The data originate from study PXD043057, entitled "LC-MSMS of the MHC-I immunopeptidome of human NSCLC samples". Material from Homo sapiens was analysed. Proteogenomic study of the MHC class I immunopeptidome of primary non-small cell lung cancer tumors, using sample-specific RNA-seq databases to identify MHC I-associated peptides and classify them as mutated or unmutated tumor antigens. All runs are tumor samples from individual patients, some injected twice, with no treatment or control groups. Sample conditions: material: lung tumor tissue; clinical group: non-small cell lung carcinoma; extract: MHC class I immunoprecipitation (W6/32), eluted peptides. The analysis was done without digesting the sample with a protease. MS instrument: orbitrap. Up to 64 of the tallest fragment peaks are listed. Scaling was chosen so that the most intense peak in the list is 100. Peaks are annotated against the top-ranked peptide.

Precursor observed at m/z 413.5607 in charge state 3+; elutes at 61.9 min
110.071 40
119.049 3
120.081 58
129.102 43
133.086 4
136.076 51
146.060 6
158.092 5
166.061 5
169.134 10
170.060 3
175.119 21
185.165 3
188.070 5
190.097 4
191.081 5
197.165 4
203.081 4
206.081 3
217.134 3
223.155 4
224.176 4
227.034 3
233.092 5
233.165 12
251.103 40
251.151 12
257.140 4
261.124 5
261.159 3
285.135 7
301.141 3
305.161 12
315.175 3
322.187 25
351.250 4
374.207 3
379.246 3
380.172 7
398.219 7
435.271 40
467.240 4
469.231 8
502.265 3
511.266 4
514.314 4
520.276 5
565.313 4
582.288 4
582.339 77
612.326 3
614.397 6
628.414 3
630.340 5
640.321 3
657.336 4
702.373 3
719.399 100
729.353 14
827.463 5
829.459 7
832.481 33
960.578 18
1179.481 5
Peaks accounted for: 110.071: Imm-H; 120.081: Imm-F; 136.076: Imm-Y; 158.092: y1-17; 175.119: y1; 223.155: int. LH-28; 233.165: int. FI-28; 251.103: a2; 251.151: int. LH; 257.140: int. HF-28; 261.159: int. FI; 285.135: int. HF; 305.161: y2-17; 322.187: y2; 379.246: int. KLH; 398.219: int. LHF; 435.271: y3; 502.265: b4-18; 520.276: b4; 565.313: y4-17; 582.339: y4; 657.336: b5; 702.373: y5-17; 719.399: y5; 832.481: y6; 960.578: y7
Possible sequences: {"DYKLHFIFR": "confident"}
Modified residues: none
Theoretical neutral mass: 1237.6608 Da
Error: -0.4 ppm
Share of listed intensity explained: 73%
Cleavages seen: 7 of 8